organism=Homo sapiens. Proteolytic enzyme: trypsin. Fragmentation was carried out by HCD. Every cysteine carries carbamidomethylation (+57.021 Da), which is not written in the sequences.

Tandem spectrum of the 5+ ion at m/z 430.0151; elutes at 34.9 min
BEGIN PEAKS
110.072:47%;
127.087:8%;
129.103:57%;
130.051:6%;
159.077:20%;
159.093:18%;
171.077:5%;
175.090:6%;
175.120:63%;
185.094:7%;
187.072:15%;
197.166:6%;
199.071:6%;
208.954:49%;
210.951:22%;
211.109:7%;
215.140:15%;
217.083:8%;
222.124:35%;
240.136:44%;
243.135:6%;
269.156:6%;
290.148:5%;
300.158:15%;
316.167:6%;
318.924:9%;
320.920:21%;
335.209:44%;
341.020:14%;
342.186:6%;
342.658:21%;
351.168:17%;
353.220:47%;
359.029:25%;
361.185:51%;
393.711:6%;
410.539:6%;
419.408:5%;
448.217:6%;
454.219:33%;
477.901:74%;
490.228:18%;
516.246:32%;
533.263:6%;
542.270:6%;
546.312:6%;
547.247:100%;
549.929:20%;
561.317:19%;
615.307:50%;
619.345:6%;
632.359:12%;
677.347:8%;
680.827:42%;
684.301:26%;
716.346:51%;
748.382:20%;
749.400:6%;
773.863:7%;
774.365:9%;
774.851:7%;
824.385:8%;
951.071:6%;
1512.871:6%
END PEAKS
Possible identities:
  QKLETDAMFRLEHGEADR, probability 99%
Modified residues: none; Error: +5.5 ppm; Intensity explained: 62%; Bonds covered: 11 of 17; Precursor neutral mass: 2145.039 Da; Stretches of unproven order: Q1-E4, F9-E12
Peaks accounted for:
BEGIN PEAKS
110.072:47% (imm H);
127.087:8% (none);
129.103:57% (none);
130.051:6% (none);
159.077:20% (int(DA-CO));
159.093:18% (none);
171.077:5% (none);
175.090:6% (none);
175.120:63% (y1);
185.094:7% (none);
187.072:15% (int(DA));
197.166:6% (none);
199.071:6% (int(TD-H2O));
208.954:49% (none);
210.951:22% (none);
211.109:7% (none);
215.140:15% (int(LE-CO));
217.083:8% (int(TD));
222.124:35% (none);
240.136:44% (b2-NH3);
243.135:6% (int(LE));
269.156:6% (none);
290.148:5% (y2);
300.158:15% (none);
316.167:6% (none);
318.924:9% (none);
320.920:21% (none);
335.209:44% (none);
341.020:14% (none);
342.186:6% (none);
342.658:21% (y6 2+);
351.168:17% (none);
353.220:47% (b3-NH3);
359.029:25% (none);
361.185:51% (y3);
393.711:6% (none);
410.539:6% (y10 3+);
419.408:5% (none);
448.217:6% (none);
454.219:33% (y11 3+);
477.901:74% (y12 3+);
490.228:18% (y4);
516.246:32% (y13 3+);
533.263:6% (y9-NH3 2+);
542.270:6% (none);
546.312:6% (none);
547.247:100% (y5);
549.929:20% (y14 3+);
561.317:19% (none);
615.307:50% (y10 2+);
619.345:6% (none);
632.359:12% (none);
677.347:8% (none);
680.827:42% (y11 2+);
684.301:26% (y6);
716.346:51% (y12 2+);
748.382:20% (none);
749.400:6% (none);
773.863:7% (y13 2+);
774.365:9% (y13 2+ iso1);
774.851:7% (none);
824.385:8% (y14 2+);
951.071:6% (none);
1512.871:6% (none)
END PEAKS